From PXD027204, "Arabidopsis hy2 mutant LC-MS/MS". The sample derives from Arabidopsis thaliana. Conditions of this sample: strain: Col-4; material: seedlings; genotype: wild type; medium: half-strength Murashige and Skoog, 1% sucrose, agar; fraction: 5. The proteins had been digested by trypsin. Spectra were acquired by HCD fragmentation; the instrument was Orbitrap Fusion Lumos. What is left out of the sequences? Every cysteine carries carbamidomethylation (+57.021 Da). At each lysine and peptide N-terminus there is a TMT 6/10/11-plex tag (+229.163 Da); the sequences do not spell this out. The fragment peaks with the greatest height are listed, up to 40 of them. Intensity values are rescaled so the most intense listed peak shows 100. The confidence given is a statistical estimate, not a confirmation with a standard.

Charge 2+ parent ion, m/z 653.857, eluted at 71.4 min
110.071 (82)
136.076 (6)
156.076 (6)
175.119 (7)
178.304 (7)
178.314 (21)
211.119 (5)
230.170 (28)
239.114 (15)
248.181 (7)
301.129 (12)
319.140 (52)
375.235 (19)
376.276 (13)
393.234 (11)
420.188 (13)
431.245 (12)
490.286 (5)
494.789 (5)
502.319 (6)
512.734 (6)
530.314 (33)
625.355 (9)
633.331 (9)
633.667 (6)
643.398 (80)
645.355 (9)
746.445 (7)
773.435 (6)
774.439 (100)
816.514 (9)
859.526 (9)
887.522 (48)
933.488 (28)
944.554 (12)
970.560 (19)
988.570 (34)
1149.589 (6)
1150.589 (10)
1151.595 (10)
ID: NSVLMITHY
Confidence: firm, 99%
Modified residues: only the fixed ones
Elemental formula: C56[13C]4H96N13[15N]O16S
Bonds covered: 6 of 8
Precursor neutral mass: 1305.699 Da
Order taken from the database: N1-S2, H8-Y9
Peak identities:
m/z 110.071: imm(H)
m/z 136.076: imm(Y)
m/z 211.119: internal-TH-CO
m/z 230.170: intact tag
m/z 239.114: internal-TH
m/z 301.129: y2-H2O
m/z 319.140: y2
m/z 420.188: y3
m/z 431.245: b2
m/z 502.319: a3
m/z 530.314: b3
m/z 643.398: b4
m/z 746.445: a5
m/z 774.439: b5
m/z 859.526: a6
m/z 887.522: b6
m/z 970.560: b7-H2O
m/z 988.570: b7